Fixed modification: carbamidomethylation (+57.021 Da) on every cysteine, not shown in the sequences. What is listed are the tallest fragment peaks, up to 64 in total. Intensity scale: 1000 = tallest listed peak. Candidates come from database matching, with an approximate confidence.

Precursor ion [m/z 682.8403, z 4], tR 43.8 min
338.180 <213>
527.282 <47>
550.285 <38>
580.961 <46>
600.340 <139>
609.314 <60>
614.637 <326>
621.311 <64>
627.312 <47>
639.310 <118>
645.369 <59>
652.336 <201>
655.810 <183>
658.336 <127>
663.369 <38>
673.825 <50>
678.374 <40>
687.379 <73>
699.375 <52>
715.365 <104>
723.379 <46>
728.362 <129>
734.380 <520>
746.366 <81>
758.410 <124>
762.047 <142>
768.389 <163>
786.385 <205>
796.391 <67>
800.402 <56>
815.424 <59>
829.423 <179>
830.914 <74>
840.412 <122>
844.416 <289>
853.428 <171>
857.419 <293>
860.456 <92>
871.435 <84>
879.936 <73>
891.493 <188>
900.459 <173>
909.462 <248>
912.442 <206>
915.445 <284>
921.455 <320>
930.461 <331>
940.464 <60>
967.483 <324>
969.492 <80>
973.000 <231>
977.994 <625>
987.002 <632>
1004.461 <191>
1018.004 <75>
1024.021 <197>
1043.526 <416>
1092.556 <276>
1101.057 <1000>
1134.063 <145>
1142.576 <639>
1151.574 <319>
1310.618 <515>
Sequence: GPLNNW[+3.9949]ATHLSDPLHTTIIDTFSSS
ID confidence: 0.30
Observed mass: 2727.332 Da
Marked peaks: y12-H2O++ 652.336, b12++ 655.810, b18+++ 658.336, b20+++ 734.380, b8-H2O 840.412, b16++ 879.936, b17-H2O++ 921.455, b17++ 930.461, b18-H2O++ 977.994, b18++ 987.002, b20-NH3++ 1092.556, b20++ 1101.057, b21-H2O++ 1142.576, b21++ 1151.574, b12 1310.618

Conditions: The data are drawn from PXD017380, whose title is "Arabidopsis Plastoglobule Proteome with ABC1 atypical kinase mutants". The sample derives from Arabidopsis thaliana. The study asks how loss of ABC1 atypical kinases changes the protein composition of chloroplast plastoglobules and thylakoids in Arabidopsis. Wild type and null mutants abc1k1, abc1k3 and abc1k6 were grown on soil, and plastoglobule and thylakoid proteins were separated on two gels (biological replicates). Each lane was cut into gel slices and analysed by label-free LC-MS/MS. Recorded for this sample: strain: Col-0; time: 2.5 weeks growth; medium: soil, 16 hour photoperiod. The digesting enzyme was trypsin. The mass spectrometer was Q Exactive.